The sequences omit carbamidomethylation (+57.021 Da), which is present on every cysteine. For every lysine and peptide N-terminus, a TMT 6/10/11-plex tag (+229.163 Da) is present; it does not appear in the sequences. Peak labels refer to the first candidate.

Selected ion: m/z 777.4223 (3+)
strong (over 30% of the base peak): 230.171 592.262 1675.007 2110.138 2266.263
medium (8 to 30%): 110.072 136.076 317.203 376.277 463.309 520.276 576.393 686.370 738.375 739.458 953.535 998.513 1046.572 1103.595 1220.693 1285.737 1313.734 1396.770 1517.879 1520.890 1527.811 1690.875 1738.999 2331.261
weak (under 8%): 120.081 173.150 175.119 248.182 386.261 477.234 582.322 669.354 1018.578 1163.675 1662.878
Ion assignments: 376.277 -> y1, 463.309 -> y2, 576.393 -> y3, 739.458 -> y4, 1738.999 -> y11, 317.203 -> b1, 477.234 -> b2, 592.262 -> b3, 1046.572 -> b5, 1103.595 -> b6, 1313.734 -> b8, 953.535 -> y6-CH4SO, 1163.675 -> y8-CH4SO, 1220.693 -> y9-CH4SO, 1675.007 -> y11-CH4SO, 1527.811 -> b10-CH4SO, 1690.875 -> b11-CH4SO, 1018.578 -> a5, 1285.737 -> a8, 136.076 -> immonium Y, 230.171 -> cleaved tag
Potential peptides:
  SCDPKGPLMM[+15.9949]YISK [60%]
  SCDPKGPLM[+15.9949]MYISK [40%]
The fragments leave the site open.
From protein: Elongation factor 2 (EEF2, P13639)
Species: Homo sapiens

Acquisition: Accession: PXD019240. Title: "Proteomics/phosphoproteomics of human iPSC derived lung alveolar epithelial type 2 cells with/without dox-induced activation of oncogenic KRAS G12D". Sample source (organism): Homo sapiens. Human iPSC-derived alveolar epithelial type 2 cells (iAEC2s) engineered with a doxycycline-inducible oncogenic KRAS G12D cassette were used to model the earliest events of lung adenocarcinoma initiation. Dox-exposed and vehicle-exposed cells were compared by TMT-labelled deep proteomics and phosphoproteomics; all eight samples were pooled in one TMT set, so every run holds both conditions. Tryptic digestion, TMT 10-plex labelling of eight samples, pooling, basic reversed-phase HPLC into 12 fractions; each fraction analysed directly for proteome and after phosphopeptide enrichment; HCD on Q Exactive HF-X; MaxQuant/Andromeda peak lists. Peptides were produced with trypsin as the protease. The instrument in this experiment was Q Exactive HF-X. Fragment m/z values are singly charged equivalents where a charge could be assigned, and as recorded otherwise.